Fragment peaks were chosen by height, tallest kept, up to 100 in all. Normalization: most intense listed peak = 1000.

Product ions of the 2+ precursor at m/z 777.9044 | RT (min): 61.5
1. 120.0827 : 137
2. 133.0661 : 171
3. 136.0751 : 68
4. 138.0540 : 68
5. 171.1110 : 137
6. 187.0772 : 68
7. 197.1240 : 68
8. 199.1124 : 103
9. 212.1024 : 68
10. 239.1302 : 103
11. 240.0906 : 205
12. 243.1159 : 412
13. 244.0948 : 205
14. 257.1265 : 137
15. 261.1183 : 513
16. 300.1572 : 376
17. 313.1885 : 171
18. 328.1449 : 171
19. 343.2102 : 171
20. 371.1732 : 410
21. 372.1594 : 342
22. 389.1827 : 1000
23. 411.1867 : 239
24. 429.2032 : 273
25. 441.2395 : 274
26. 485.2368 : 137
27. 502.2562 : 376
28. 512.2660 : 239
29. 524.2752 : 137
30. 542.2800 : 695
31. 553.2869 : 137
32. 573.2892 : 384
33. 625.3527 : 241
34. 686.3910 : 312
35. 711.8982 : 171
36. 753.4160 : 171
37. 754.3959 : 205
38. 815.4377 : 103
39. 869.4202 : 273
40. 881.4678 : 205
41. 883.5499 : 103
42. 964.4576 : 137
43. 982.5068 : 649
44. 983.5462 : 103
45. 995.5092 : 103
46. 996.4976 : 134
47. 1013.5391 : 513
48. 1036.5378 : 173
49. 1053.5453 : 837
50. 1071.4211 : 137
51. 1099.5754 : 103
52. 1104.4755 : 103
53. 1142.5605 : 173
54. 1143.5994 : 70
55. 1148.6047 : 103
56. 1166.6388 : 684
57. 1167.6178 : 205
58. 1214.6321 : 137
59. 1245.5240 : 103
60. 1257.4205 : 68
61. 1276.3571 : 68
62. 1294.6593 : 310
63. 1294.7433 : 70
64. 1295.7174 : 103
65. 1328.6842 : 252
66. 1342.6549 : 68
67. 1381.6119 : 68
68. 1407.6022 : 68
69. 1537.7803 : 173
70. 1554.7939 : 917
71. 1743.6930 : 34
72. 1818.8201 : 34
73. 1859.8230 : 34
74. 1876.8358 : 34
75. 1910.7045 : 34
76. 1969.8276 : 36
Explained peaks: 171.1110 (b(2)), 244.0948 (y(2)-NH3), 261.1183 (y(2)), 300.1572 (b(3)), 313.1885 (int. AIQ), 389.1827 (y(3)), 485.2368 (y(4)-NH3), 502.2562 (y(4)), 524.2752 (b(5)-H2O), 542.2800 (b(5)), 573.2892 (y(5)), 625.3527 (int. PTELAI), 686.3910 (y(6)), 815.4377 (y(7)), 869.4202 (b(8)), 982.5068 (b(9)), 995.5092 (y(9)-H2O), 996.4976 (y(9)-NH3), 1013.5391 (y(9)), 1053.5453 (b(10)), 1142.5605 (y(10)), 1148.6047 (b(11)-H2O), 1166.6388 (b(11)), 1554.7939 (parent)
Hits:
1. IGELEPTELAIQQN	99%
Modified residues: none
Intensity explained: 55%
Measured neutral mass: 1553.794 Da

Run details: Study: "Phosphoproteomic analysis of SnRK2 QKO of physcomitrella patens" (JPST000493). Experimental condition: organism: Physcomitrella patens. The protease used was trypsin. For these measurements the instrument was TripleTOF 5600.